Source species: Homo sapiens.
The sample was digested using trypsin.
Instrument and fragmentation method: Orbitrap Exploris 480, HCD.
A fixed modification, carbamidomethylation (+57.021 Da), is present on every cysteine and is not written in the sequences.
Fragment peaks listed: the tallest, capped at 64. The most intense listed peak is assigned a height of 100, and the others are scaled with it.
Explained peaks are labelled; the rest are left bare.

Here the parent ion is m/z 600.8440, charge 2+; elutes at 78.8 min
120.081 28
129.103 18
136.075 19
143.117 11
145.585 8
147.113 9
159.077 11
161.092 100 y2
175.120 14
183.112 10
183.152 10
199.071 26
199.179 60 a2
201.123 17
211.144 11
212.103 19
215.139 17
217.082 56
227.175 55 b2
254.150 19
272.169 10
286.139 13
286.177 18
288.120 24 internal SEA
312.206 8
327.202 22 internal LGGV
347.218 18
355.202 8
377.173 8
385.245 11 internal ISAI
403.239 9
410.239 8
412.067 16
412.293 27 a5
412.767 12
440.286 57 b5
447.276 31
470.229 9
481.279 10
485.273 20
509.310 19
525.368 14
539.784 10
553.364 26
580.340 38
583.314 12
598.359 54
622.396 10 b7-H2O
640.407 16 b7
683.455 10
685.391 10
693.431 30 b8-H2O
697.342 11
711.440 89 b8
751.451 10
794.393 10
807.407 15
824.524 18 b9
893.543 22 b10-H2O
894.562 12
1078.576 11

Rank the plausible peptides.
ILGGVISAISEAA [99%]

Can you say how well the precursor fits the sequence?
By calculation the m/z is 600.8454, which means an error of -2.3 ppm.

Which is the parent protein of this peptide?
Calpain small subunit 1 (CAPNS1, P04632), residues 61 to 73.

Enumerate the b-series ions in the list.
b2, b5, b7, b8 and b9.